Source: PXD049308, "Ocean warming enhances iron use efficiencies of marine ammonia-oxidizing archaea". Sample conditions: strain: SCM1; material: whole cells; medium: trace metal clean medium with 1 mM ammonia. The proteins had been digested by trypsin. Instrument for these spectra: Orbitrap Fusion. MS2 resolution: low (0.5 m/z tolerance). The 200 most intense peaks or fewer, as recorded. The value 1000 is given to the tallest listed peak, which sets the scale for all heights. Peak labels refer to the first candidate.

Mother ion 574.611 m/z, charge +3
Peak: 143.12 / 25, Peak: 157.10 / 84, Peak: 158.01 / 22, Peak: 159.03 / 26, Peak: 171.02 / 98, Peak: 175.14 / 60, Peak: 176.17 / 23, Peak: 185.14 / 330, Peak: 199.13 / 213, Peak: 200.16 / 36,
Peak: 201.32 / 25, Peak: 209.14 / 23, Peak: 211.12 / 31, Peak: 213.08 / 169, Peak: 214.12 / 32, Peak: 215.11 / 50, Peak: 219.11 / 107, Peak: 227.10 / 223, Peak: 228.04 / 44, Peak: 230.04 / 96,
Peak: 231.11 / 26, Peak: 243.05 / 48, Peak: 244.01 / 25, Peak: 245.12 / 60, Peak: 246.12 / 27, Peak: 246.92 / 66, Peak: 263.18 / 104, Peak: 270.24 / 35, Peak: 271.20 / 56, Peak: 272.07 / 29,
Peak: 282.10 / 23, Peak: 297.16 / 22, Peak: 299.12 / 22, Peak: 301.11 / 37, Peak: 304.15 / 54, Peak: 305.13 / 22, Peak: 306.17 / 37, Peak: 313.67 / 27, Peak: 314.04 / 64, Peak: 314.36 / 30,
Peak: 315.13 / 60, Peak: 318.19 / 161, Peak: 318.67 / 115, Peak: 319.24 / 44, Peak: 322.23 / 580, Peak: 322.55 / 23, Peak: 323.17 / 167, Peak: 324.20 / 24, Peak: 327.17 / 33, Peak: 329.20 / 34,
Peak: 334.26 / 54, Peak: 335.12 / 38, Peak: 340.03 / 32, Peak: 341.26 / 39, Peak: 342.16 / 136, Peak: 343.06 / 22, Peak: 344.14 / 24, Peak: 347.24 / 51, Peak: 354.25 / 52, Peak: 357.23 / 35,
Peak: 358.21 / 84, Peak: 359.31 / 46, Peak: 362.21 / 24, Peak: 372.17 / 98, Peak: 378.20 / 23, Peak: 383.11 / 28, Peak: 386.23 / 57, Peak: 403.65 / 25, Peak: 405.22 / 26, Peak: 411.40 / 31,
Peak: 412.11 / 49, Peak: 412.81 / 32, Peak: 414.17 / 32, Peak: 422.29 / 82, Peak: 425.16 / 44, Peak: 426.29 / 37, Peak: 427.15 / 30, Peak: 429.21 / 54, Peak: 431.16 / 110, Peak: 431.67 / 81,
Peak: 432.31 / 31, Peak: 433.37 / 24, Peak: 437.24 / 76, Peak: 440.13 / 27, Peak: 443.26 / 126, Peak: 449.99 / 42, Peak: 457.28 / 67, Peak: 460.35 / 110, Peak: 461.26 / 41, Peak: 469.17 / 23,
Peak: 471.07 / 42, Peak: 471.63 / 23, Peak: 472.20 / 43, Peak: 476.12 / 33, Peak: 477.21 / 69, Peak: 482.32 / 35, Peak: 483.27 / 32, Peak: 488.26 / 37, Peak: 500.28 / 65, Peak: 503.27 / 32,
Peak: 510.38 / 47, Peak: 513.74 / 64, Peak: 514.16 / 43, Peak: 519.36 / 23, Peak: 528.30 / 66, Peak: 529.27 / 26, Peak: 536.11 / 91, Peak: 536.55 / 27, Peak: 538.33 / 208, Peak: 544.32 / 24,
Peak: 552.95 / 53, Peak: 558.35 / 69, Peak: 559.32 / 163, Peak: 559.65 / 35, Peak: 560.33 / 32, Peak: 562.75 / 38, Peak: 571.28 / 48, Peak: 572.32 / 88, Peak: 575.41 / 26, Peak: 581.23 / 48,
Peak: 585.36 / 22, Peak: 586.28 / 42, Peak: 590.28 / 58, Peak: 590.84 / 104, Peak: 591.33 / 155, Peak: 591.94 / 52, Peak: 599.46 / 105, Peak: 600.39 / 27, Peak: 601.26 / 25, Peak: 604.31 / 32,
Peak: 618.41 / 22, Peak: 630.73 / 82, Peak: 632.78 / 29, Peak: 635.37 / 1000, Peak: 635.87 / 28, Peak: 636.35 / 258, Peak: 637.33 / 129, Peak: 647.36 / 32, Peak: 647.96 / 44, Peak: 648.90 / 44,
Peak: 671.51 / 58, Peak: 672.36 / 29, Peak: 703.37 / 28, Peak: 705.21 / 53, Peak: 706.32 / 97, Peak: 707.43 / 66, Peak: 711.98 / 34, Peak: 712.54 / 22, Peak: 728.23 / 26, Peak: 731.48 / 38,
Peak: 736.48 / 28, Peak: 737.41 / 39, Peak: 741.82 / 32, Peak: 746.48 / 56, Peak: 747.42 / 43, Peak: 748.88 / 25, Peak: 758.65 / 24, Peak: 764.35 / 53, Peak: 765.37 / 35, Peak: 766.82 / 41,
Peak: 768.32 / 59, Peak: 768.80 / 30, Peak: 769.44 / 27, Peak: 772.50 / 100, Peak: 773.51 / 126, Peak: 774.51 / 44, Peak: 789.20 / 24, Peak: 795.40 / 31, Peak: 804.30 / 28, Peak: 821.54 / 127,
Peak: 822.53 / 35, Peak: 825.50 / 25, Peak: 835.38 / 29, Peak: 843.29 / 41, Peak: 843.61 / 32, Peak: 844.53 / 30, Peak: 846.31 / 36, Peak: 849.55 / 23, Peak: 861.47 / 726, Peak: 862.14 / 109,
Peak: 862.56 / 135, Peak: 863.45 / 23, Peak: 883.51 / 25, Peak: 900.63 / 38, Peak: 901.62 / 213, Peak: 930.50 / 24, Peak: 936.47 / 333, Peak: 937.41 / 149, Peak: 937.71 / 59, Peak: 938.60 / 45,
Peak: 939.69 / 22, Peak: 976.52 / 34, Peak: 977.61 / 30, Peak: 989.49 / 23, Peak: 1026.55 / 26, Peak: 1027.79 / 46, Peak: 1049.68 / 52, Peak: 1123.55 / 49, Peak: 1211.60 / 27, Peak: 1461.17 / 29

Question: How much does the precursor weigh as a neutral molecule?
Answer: (m/z − 1.00728) × 3 = 1720.811 Da.

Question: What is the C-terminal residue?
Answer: R, arginine.

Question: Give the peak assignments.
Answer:
157.10 b2
175.14 y1
219.11 y3++
318.19 y5++
322.23 y2
358.21 a5
386.23 b5
431.16 b10++ or y7++
437.24 y3
457.28 b6
528.30 b7
529.27 b7 isotope
538.33 y4
599.46 b8
600.39 b8 isotope
635.37 y5
764.35 y6
861.47 y7 or b10
976.52 y8
1123.55 y9

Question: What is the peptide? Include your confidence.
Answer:
- GVTGAAAAFDPEPTDFR (confidence 0.99)

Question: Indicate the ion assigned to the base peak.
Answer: What appears at m/z 635.37 is y5, namely the last 5 residues (PTDFR), charge 1+.

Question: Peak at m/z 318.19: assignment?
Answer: m/z: 318.19 | Ion: y5++ | Description: the last 5 residues (PTDFR), charge 2+

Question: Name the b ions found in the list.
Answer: b2, b5, b6, b7 and b8.